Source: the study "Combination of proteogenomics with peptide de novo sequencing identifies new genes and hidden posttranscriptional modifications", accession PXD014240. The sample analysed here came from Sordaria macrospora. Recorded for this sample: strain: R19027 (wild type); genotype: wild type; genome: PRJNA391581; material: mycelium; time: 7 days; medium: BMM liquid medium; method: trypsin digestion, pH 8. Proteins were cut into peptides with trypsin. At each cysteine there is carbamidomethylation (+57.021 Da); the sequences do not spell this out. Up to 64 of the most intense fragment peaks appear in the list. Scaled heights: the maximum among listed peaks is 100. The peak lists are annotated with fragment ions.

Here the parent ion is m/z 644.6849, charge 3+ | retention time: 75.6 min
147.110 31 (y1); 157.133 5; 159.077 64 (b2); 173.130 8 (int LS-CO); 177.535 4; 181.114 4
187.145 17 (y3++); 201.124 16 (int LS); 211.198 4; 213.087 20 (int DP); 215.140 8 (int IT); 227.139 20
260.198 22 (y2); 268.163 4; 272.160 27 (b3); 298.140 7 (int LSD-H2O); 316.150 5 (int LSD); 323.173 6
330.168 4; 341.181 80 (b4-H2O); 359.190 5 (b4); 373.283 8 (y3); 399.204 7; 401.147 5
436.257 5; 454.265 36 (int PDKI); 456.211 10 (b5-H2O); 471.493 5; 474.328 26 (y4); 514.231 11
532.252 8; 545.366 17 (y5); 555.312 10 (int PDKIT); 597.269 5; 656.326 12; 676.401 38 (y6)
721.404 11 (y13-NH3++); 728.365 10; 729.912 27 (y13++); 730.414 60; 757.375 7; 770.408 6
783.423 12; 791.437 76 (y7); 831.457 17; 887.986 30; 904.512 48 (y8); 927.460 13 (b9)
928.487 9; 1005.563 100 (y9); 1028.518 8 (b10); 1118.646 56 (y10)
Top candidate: SALSDPDKITLDMATLIK - 99%
Modified residues: none
Chemical formula: C84H146N20O29S
Monoisotopic mass: 1931.0285 Da
Precursor mass error: +2.2 ppm
Explained intensity: 75%
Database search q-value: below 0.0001
Source protein: V-type proton ATPase catalytic subunit A (SMACR_07533, A0A8S8ZUJ3)
Protein positions: 718-735